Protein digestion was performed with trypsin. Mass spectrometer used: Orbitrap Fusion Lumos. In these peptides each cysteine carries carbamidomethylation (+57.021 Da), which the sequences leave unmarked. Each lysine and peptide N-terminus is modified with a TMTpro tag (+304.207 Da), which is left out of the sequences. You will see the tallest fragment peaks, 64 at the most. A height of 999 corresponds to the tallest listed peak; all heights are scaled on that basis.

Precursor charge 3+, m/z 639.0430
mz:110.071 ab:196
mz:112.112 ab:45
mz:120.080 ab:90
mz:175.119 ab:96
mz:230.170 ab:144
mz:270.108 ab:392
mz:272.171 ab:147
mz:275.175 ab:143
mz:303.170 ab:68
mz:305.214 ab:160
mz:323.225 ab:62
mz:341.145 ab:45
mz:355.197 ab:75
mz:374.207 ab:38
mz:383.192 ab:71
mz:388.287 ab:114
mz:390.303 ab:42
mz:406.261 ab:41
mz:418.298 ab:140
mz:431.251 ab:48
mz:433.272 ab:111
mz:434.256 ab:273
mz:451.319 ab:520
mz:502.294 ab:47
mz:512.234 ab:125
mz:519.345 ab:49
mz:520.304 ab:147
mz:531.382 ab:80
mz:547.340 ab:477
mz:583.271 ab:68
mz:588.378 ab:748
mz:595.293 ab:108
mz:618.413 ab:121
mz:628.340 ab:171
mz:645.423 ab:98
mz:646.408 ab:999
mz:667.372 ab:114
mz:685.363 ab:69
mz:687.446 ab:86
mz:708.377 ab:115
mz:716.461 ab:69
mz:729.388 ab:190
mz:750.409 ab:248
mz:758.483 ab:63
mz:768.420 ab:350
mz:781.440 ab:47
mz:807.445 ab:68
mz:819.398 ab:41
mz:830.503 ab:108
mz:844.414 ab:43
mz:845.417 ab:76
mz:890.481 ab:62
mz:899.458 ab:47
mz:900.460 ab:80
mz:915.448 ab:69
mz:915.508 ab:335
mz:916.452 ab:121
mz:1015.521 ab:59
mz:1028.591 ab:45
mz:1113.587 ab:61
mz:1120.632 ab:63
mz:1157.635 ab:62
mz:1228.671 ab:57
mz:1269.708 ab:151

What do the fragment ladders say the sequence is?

The neutral mass calculated from the precursor m/z 639.0430 and charge 3+ is 1914.107 Da.

y fragments, read from the C-terminus, starting with one water and one proton (19.018):
y1 451.319: +432.301 = K(+304.21)
y2 588.378: +137.059 = H
y3 687.446: +99.068 = V
y4 758.483: +71.037 = A
y ion 1269.708: +511.225 = residues not identified by this step
Gap from the last y ion to MH+: 645.41 = residues not identified by this step

b ladder from the N-terminus, baseline proton = 1.007:
b1 434.256: +433.249 = E with the terminal +304.21
b2 547.340: +113.084 = L/I
b3 646.408: +99.068 = V
b ion 915.508: +269.100 = residues not identified by this step
b ion 1028.591: +113.083 = L/I
b ion 1157.635: +129.044 = E
b ion 1228.671: +71.036 = A
How far from the last b ion to MH+ minus water? 668.43 = residues not identified by this step

Together the steps give ELV[269.100]LEAVHK, with each open stretch written as its mass. Any L could be I.

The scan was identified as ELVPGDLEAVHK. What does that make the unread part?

269.100 Da is PGD, whose residues add up to 269.101.
Peptide mass: 1914.107 Da (calculated).

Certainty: confident, 99%
Peak identities:
b3 646.408
y2 588.378
y1 451.319
b2 547.340
int. PGD 270.108
b6 915.508
b1 434.256
immonium H 110.071
tag ion 305.214
y9 1269.708
int. PGDLE 512.234
a3 618.413
y3 687.446
int. PGDL 383.192
int. PGDLEA 583.271
y4 758.483
b8 1157.635
b9 1228.671
a2 519.345
b7 1028.591
a1 406.261
Probably co-isolated: QSFTMVADTPENLR [z=3] - y1 175.119, b2 520.304, y5 628.340, b3 667.372, y6 729.388, b4 768.420, y7 844.414, b5 899.458, y8 915.448